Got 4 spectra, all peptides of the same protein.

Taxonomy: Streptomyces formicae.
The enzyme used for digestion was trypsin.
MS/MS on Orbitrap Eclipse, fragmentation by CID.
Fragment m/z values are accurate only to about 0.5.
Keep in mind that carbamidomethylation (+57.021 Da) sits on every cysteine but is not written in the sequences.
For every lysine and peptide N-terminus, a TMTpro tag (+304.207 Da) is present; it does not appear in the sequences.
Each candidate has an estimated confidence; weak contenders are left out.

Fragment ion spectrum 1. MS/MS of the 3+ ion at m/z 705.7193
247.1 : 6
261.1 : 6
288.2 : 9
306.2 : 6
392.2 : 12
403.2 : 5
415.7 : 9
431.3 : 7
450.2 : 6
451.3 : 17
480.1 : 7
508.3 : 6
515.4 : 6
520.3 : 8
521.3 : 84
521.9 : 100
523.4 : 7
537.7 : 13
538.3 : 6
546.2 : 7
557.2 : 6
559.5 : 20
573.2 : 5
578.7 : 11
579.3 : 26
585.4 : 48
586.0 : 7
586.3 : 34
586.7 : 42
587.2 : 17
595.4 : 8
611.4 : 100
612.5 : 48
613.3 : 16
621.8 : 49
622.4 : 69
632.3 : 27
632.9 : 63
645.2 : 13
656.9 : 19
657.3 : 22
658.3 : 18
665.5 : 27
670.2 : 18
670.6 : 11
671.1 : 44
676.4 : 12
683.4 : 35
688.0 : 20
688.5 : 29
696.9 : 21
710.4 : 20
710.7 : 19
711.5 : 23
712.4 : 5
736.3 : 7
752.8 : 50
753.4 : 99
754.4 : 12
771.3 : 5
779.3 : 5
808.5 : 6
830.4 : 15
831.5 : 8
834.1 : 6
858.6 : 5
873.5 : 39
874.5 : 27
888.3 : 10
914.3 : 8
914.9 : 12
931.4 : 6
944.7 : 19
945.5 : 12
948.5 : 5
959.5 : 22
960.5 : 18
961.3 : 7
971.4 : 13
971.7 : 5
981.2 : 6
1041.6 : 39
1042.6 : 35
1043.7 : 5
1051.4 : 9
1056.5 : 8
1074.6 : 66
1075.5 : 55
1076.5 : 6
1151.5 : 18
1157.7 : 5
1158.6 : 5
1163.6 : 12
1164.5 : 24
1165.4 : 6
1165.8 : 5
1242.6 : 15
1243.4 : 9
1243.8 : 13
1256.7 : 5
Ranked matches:
  QSYFEDPAYVPLLLR (prob. 0.99)
Peak identities:
mz,ion
288.2,y2
306.2,y5²⁺
520.3,b2
521.3,y9²⁺
579.3,y10²⁺
586.7,b7²⁺
611.4,y5
612.5,y5 isotope
621.8,b8²⁺
683.4,b3
710.4,y6
752.8,b10²⁺
830.4,b4
831.5,b4 isotope
873.5,y7
874.5,y7 isotope
944.7,y8
945.5,y8 isotope
959.5,b5
1041.6,y9
1056.5,b6-H2O
1074.6,b6
1075.5,b6 isotope
1242.6,b8

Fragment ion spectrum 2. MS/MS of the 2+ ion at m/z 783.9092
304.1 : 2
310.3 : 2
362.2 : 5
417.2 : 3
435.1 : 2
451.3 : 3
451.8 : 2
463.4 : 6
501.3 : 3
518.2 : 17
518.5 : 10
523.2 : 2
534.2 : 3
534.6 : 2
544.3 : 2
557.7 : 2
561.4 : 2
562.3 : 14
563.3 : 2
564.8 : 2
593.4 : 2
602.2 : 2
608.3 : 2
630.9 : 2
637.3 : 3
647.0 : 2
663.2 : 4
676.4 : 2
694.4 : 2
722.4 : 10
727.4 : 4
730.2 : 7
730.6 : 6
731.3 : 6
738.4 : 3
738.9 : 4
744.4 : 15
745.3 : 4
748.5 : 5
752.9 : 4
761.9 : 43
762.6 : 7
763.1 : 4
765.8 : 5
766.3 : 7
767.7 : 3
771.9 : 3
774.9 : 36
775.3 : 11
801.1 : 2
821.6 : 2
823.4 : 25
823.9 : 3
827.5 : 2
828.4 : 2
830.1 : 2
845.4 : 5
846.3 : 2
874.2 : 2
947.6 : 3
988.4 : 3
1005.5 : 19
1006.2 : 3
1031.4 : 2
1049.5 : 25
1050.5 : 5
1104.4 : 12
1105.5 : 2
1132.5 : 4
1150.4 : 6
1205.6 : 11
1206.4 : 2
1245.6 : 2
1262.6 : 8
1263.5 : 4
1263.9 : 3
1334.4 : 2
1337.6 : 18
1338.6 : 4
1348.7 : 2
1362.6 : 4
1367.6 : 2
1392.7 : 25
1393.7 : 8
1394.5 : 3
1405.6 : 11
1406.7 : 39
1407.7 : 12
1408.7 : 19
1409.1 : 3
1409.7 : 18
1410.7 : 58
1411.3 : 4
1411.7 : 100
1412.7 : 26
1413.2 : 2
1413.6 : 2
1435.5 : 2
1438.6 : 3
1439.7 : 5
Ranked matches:
  GTVCTPETIER (prob. 0.99)
Peak identities:
mz,ion
362.2,b1
417.2,y3
463.4,b2
501.3,y4-NH3
518.2,y4
544.3,b3-H2O
562.3,b3
563.3,b3 isotope
722.4,b4
727.4,y6-NH3
744.4,y6
745.3,y6 isotope
774.9,prec-H2O²⁺
823.4,b5
827.5,y7-H2O
828.4,y7-NH3
845.4,y7
846.3,y7 isotope
988.4,y8-NH3
1005.5,y8
1049.5,b7
1050.5,b7 isotope
1104.4,y9
1105.5,y9 isotope
1132.5,b8-H2O
1150.4,b8
1205.6,y10
1206.4,y10 isotope
1245.6,b9-H2O
1392.7,b10
1393.7,b10 isotope

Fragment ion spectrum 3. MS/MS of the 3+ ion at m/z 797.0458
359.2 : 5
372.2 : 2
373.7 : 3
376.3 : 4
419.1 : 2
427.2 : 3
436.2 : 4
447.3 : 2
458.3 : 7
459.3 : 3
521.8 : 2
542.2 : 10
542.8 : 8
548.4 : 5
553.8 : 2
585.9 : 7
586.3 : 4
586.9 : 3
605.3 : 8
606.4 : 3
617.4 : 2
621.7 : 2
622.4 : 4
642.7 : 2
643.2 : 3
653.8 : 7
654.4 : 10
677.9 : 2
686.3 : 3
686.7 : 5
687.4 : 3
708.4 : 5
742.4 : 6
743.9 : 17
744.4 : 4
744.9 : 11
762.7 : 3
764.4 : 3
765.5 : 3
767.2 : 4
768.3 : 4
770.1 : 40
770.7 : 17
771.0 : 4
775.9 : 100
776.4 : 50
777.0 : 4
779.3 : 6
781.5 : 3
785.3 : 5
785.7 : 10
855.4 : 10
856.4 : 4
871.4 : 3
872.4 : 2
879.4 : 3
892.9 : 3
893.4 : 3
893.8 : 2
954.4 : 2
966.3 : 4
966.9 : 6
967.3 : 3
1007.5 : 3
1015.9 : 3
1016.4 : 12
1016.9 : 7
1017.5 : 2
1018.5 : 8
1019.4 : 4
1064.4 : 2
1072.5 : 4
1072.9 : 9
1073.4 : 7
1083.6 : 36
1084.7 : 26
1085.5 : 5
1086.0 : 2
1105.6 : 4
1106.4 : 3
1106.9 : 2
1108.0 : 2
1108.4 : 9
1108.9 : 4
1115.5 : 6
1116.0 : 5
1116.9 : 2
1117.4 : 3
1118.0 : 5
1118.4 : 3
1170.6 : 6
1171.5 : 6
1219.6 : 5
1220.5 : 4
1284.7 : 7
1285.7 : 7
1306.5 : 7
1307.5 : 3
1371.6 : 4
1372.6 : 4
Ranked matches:
  AATCM(+15.99)YSNSPDEHFVIAR (prob. 0.99)
Peak identities:
mz,ion
359.2,y3
376.3,b1
447.3,b2
458.3,y4
459.3,y4 isotope
542.2,y9²⁺
548.4,b3
585.9,y10²⁺
605.3,y5
606.4,y5 isotope
686.3,y12²⁺
708.4,b4
742.4,y6
855.4,b5
856.4,b5 isotope
892.9,b13²⁺
1016.4,b15²⁺
1018.5,b6
1019.4,b6 isotope
1072.9,b16²⁺
1083.6,y9
1084.7,y9 isotope
1105.6,b7
1106.4,b7 isotope
1108.4,b17²⁺
1170.6,y10
1219.6,b8
1220.5,b8 isotope
1284.7,y11
1306.5,b9
1307.5,b9 isotope
1371.6,y12
1372.6,y12 isotope

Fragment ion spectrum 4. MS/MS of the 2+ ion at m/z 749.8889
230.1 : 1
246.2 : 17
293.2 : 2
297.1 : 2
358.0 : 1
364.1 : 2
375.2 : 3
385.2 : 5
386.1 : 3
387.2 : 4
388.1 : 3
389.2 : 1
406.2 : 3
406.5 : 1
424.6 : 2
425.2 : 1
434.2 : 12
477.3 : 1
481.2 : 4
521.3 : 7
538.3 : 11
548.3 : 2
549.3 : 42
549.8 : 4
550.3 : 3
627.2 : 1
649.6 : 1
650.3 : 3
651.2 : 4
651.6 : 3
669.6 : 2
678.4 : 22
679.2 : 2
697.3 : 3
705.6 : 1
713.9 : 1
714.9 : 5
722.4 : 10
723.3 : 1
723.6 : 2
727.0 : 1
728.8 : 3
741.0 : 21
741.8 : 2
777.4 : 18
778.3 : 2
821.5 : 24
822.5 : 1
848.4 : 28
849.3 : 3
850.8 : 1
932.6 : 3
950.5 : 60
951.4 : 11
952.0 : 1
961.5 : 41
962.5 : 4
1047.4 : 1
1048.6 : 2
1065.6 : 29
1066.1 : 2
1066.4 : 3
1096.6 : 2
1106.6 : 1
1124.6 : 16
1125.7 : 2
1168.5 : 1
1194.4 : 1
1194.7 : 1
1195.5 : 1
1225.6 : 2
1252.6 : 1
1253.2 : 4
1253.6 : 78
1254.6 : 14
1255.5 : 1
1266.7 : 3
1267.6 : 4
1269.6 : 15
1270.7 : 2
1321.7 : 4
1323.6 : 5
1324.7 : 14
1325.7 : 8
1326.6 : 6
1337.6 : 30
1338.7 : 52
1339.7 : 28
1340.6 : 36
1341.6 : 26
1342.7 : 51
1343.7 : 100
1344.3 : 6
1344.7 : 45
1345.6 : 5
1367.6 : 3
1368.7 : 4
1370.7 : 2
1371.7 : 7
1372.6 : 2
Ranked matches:
  EDEVALYEAR (prob. 0.99)
Peak identities:
mz,ion
246.2,y2
375.2,y3
406.2,a1
434.2,b1
538.3,y4
549.3,b2
650.3,a3
651.2,y5
678.4,b3
679.2,b3 isotope
722.4,y6
723.3,y6 isotope
741.0,prec-H2O²⁺
777.4,b4
778.3,b4 isotope
821.5,y7
822.5,y7 isotope
848.4,b5
849.3,b5 isotope
932.6,y8-H2O
950.5,y8
951.4,y8 isotope
961.5,b6
962.5,b6 isotope
1065.6,y9
1096.6,a7
1124.6,b7
1125.7,b7 isotope
1253.6,b8
1254.6,b8 isotope
1324.7,b9
1325.7,b9 isotope

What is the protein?
Monomeric sarcosine oxidase (soxA, A0A291Q364).

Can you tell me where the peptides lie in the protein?
QSYFEDPAYVPLLLR (54-68), EDEVALYEAR (134-143), GTVCTPETIER (274-284), AATCMYSNSPDEHFVIAR (312-329).

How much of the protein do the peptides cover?
54 of 389 amino acid residues (14%).